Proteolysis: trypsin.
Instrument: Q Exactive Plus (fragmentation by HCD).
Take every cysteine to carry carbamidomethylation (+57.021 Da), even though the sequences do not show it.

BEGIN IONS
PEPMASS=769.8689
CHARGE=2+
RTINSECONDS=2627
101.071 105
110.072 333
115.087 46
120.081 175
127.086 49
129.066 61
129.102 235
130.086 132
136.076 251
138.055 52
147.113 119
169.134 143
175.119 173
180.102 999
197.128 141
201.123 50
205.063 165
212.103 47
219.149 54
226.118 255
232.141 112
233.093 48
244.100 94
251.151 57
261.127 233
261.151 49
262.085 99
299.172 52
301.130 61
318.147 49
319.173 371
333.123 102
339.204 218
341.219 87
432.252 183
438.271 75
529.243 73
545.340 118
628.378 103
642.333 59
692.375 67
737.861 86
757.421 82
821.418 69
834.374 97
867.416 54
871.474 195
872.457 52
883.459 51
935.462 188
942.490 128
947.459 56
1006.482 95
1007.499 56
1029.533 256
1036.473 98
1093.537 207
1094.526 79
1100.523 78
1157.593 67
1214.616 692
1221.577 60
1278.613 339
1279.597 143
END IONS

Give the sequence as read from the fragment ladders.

The precursor is at m/z 769.8689, its charge is 2+, and its neutral mass is 1537.723 Da.

Beginning at water plus a proton (19.018), read the y ions from the C-terminus:
y1 175.119: +156.101 = R
y2 232.141: +57.022 = G
y3 319.173: +87.032 = S
y4 432.252: +113.079 = L/I
y5 545.340: +113.088 = L/I
y6 692.375: +147.035 = M(+15.99)
y7 821.418: +129.043 = E
y8 935.462: +114.044 = N
y9 1006.482: +71.020 = A
y? 1221.577: +215.095 = a mass that would fit N + T, or Q + S
y? 1278.613: +57.036 = G
Delta mass, final y ion to intact peptide (MH+): 260.12 = a mass that would fit L/I + M(+15.99), or P + Y

b ions in order from the N-terminus, measured from a proton (1.007):
b2 261.127: +260.120 = a mass that would fit L/I + M(+15.99), or P + Y
b3 318.147: +57.020 = G

What the steps support is [gap 260.120]G[gap 215.095]ANEM(ox)LLSGR; they leave the rest open. L stands for leucine or isoleucine, which have the same mass.

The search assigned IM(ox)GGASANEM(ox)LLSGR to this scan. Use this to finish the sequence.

IM(ox) weighs 260.119, for the gap of 260.120.
GAS weighs 215.091, for the gap of 215.095.
Whole peptide: calculated 1537.723 Da, measured 1537.723.

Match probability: 99%
Ion assignments:
175.119 → y1
197.128 → b2-CH4SO
232.141 → y2
261.127 → b2
262.085 → internal-M(ox)GG
318.147 → b3
319.173 → y3
333.123 → internal-M(ox)GGA
432.252 → y4
545.340 → y5
628.378 → y6-CH4SO
692.375 → y6
757.421 → y7-CH4SO
821.418 → y7
935.462 → y8
1006.482 → y9
1029.533 → y10-CH4SO
1093.537 → y10
1157.593 → y12-CH4SO
1214.616 → y13-CH4SO
1221.577 → y12
1278.613 → y13